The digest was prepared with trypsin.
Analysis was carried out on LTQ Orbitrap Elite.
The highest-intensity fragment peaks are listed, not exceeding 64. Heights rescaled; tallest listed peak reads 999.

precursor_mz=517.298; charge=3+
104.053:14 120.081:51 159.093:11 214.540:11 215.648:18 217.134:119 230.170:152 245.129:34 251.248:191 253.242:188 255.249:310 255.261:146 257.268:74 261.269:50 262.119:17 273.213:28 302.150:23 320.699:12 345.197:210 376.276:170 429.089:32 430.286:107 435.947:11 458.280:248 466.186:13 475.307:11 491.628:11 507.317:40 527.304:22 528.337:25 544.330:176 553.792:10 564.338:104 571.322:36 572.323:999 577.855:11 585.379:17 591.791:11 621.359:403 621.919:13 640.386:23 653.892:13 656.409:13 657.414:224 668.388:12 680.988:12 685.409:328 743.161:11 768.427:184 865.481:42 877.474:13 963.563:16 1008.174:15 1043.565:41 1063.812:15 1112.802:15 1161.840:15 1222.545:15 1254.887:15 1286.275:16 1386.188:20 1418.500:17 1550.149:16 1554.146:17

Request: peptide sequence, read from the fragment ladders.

Neutral precursor mass: 1548.872 Da, from m/z 517.298 at charge 3+.

Stepping through the y ions from the C-terminus, beginning from water plus a proton (19.018):
y1 376.276: +357.258 = K(+229.16)
y2 507.317: +131.041 = M
y3 564.338: +57.021 = G
y4 621.359: +57.021 = G
y5 768.427: +147.068 = F
y6 865.481: +97.054 = P
End of the y ladder to MH+: 684.40 = unidentified residues

Reading the b ions from the N-terminus, with a proton (1.007) as the start:
b1 345.197: +344.190 = D with the terminal +229.16
b2 458.280: +113.083 = L/I
b3 572.323: +114.043 = N
b4 685.409: +113.086 = L/I
b? 1043.565: +358.156 = unidentified residues
Subtracting water and the last b ion from MH+: 488.30 = a gap that could be K(+229.16) + M

The spectrum matches [TMT6plex]-DLNLPFGGMK[TMT6plex], whose calculated mass is 1548.874 Da. Note that the steps do not separate L from I.

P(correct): 0.99
Peak assignments: [(104.053, "imm(M)"), (120.081, "imm(F)"), (217.134, "int PF-CO"), (230.170, "intact tag"), (245.129, "int PF"), (262.119, "int FGG"), (302.150, "int PFG"), (345.197, "b1"), (376.276, "y1"), (430.286, "a2"), (458.280, "b2"), (507.317, "y2"), (544.330, "a3"), (564.338, "y3"), (572.323, "b3"), (621.359, "y4"), (657.414, "a4"), (668.388, "b4-NH3"), (685.409, "b4"), (768.427, "y5"), (865.481, "y6"), (1043.565, "b8")]